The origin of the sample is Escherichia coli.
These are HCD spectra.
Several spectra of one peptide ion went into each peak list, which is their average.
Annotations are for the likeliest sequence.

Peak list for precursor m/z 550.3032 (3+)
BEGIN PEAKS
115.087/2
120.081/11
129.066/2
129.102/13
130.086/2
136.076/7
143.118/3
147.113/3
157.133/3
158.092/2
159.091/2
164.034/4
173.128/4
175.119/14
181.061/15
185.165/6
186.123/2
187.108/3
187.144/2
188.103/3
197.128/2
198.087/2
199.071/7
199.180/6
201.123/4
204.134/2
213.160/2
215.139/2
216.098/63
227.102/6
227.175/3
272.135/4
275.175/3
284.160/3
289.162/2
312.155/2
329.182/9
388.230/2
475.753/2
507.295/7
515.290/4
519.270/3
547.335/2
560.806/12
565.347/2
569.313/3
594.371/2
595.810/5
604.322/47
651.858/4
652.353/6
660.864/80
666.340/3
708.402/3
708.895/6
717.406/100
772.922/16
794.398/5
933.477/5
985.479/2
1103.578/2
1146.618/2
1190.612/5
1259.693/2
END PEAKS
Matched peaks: 175.119: y1 +R, 289.162: y2 +N, 388.230: y3 +V, 519.270: y4 +M, 666.340: y5 +F, 794.398: y6 +Q, 475.753: y7^2+ +R, 560.806: y9^2+ +GI, 604.322: y10^2+ +S, 660.864: y11^2+ +L, 717.406: y12^2+ +I, 216.098: b2 +SQ, 329.182: b3 +I, 158.092: y1-NH3, 272.135: y2-NH3, 933.477: y7-NH3, 1103.578: y9-NH3, 1190.612: y10-NH3, 595.810: y10-NH3^2+, 651.858: y11-H2O^2+, 652.353: y11-NH3^2+, 708.402: y12-H2O^2+, 708.895: y12-NH3^2+, 772.922: y13-NH3^2+, 198.087: b2-H2O, 199.071: b2-NH3, 312.155: b3-NH3, 188.103: a2, 173.128: internal LS-CO, 199.180: internal IL-CO, 201.123: internal LS, 227.175: internal IL, 120.081: imm. F
Likeliest peptide: SQILSGIRQFMVNR (confident, 99%)
Mods: none
Chemical formula: C71H121N23O20S
From protein: Lysine--tRNA ligase (lysS, P0A8N3)
Protein positions: 188-201
Residues whose order the peaks leave open: S1-Q2, G6-I7